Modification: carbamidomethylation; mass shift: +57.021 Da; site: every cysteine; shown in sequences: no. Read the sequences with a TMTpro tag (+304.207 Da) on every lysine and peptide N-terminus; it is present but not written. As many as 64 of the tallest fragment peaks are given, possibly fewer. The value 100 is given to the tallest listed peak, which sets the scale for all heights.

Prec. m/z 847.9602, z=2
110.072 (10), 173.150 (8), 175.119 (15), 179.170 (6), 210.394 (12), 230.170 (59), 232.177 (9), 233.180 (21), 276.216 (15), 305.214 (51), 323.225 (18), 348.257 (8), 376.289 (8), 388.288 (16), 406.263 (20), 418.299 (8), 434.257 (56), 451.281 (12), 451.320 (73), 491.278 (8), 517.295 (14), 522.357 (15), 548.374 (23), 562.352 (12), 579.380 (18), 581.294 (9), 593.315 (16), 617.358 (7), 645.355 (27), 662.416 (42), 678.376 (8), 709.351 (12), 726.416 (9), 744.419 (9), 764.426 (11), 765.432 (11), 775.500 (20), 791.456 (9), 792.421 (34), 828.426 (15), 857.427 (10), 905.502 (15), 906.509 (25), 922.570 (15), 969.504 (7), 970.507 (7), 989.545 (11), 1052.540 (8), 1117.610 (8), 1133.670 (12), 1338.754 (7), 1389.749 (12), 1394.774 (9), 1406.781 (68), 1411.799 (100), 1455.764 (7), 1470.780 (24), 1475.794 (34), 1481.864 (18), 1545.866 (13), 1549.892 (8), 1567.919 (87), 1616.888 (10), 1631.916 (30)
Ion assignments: 451.320 y1 | 579.380 y2 | 726.416 y3 | 434.257 b1 | 581.294 b2 | 709.351 b3 | 969.504 b5 | 562.352 y2-17 | 662.416 y3-64 | 775.500 y4-64 | 922.570 y5-64 | 517.295 b2-64 | 645.355 b3-64 | 792.421 b4-64 | 905.502 b5-64 | 1052.540 b6-64 | 406.263 a1 | 305.214 cleaved tag | 970.507 b5 isotope
Candidates: {"EM[Oxidation]QFLM[Oxidation]QK": "near certain, 99%"}
Modifications: oxidation on M2 and oxidation on M6
Chemical formula: C62[13C]14H125N13[15N]4O21S2
Error: +1.8 ppm
Backbone bonds with an ion: 6 of 7
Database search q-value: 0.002
Measured neutral mass: 1693.906 Da
Residues the ladder does not order: F4-L5

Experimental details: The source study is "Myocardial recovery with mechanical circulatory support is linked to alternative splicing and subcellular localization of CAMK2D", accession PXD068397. The sample under study is from Homo sapiens. Digestion enzyme: trypsin. Data acquired on Q Exactive HF-X. Charge deconvolution was applied to those fragments whose charge was readable.